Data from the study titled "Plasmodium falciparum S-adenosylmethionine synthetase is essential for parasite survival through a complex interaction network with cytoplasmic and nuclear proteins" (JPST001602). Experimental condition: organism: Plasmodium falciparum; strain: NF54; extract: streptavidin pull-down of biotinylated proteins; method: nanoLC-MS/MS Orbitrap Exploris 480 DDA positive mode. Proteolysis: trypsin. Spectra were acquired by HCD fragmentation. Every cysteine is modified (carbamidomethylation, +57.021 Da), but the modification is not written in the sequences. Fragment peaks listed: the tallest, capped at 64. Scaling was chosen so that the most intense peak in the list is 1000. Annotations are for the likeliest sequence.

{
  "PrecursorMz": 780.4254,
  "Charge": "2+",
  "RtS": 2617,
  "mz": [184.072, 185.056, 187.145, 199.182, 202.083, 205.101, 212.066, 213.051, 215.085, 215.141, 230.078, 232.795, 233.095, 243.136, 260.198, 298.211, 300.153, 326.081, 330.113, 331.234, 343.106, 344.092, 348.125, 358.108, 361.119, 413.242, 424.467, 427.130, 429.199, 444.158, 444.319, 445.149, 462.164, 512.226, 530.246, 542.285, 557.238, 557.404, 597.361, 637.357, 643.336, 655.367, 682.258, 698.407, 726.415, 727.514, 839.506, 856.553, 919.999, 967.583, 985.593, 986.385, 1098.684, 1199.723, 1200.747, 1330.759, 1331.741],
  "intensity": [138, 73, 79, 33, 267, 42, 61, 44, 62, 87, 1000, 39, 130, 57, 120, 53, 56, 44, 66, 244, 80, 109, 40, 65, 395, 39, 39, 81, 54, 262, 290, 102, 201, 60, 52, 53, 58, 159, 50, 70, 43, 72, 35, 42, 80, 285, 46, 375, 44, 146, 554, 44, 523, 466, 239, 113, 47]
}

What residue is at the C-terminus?
K (lysine).

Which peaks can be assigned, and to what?
260.198 is y2, 331.234 is y3, 444.319 is y4, 557.404 is y5, 727.514 is y7, 856.553 is y8, 985.593 is y9, 1098.684 is y10, 1199.723 is y11, 1330.759 is y12, 230.078 is b2, 361.119 is b3, 462.164 is b4, 967.583 is y9-H2O, 212.066 is b2-H2O, 213.051 is b2-NH3, 343.106 is b3-H2O, 344.092 is b3-NH3, 444.158 is b4-H2O, 557.238 is b5-H2O, 202.083 is a2, 187.145 is internal TL-CO, 205.101 is internal MT-CO, 215.085 is internal MT-H2O, 215.141 is internal TL, 233.095 is internal MT, 243.136 is internal LE, 298.211 is internal LLA, 330.113 is internal DMT-H2O, 348.125 is internal DMT, 413.242 is internal EGLL, 429.199 is internal LEEG

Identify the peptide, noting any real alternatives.
1) NDMTLEEGLLLALK [0.99]